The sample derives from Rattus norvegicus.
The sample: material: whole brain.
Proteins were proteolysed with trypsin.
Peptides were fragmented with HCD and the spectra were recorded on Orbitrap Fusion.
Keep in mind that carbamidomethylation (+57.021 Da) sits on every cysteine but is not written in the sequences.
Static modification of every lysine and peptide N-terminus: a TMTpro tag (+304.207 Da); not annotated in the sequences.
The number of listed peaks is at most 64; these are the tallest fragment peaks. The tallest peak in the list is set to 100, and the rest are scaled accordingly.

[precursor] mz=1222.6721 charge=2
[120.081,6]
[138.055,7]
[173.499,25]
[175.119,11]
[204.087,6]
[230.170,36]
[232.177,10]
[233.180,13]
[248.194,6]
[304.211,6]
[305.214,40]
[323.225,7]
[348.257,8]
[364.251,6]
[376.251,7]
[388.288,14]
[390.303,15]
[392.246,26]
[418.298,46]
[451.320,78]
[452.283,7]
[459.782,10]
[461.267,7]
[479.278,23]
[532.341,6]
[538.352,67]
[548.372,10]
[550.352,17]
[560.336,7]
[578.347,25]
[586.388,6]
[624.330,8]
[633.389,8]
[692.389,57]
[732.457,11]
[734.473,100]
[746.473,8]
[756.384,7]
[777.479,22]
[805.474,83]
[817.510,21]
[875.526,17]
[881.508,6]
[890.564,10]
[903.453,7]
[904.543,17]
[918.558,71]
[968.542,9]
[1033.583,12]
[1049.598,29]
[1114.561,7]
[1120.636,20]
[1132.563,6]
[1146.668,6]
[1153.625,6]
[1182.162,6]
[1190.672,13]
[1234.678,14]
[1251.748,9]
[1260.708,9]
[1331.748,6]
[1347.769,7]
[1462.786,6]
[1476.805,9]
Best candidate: SSVNLLMANLESM(+15.99)PVSK [0.99]
Modifications: oxidation on M13
Formula: C93[13C]14H184N22[15N]4O33S2
Theoretical neutral mass: 2443.3312 Da
Precursor mass error: -0.6 ppm
Explained intensity: 69%
Backbone bonds with an ion: 15 of 16
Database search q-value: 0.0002
Protein: Calcium-dependent secretion activator 1 (Cadps, Q62717)
Protein's organism: Rattus norvegicus
Observed mass: 2443.330 Da
Order not shown by the fragments: P14-V15
Interpreted peaks: y1 451.320, y2 538.352, y4 734.473, y5 881.508, y6 968.542, b1 392.246, b2 479.278, b3 578.347, b4 692.389, b5 805.474, b6 918.558, b7 1049.598, b8 1120.636, b9 1234.678, b10 1347.769, b11 1476.805, y5-CH4SO 817.510, y6-CH4SO 904.543, y7-CH4SO 1033.583, y8-CH4SO 1146.668, y9-CH4SO 1260.708, y10-CH4SO 1331.748, y11-CH4SO 1462.786, b2-H2O 461.267, b3-H2O 560.336, a1 364.251, a3 550.352, a5 777.479, a6 890.564, prec-CH4SO 2+ 1190.672, whole tag 305.214